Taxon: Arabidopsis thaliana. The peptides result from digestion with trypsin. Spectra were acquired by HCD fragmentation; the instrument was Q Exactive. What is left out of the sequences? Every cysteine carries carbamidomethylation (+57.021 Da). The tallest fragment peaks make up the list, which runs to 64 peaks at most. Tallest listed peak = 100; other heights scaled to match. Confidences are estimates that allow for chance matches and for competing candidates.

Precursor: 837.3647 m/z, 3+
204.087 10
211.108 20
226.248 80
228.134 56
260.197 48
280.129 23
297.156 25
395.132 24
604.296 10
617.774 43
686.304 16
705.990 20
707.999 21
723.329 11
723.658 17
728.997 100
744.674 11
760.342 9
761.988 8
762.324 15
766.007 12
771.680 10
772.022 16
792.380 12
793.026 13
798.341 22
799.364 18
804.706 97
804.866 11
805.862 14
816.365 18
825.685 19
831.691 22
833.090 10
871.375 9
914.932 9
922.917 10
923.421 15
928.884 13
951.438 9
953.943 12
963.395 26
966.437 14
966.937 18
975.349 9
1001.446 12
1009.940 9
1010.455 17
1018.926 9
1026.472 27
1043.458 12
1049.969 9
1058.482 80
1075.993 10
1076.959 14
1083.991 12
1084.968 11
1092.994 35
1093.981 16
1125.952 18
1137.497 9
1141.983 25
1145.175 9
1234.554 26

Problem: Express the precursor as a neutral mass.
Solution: By the relation M = (m/z − 1.00728) × 3, M is 2509.072 Da.

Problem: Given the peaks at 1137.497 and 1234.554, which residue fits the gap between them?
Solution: The residue mass of proline (P) is 97.053, which matches the gap of 97.057.

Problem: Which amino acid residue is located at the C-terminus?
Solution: K, that is, lysine.

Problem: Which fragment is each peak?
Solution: p-H3PO4+++ 804.706 | y19++ 1058.482 | b2 228.134 | y2 260.197 | y11++ 617.774 | y20-H3PO4++ 1092.994 | y11 1234.554 | b3-H3PO4 297.156 | y20++ 1141.983 | b3 395.132 | p-NH3+++ 831.691 | b2-NH3 211.108 | y19+++ 705.990 | y17++ isotope 966.937 | b20++ 1125.952 | y12++ 686.304 | y16++ isotope 923.421 | b20-H3PO4++ 1076.959 | y17++ 966.437 | y18-NH3++ 1001.446 | y14++ 792.380 | y5 604.296 | y16++ 922.917 | y19-NH3++ 1049.969 | y18++ 1009.940 | y10 1137.497

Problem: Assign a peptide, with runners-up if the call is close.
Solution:
1. VQS(ph)PSSNM(ox)VIHPHHSGDNDDIK (firm)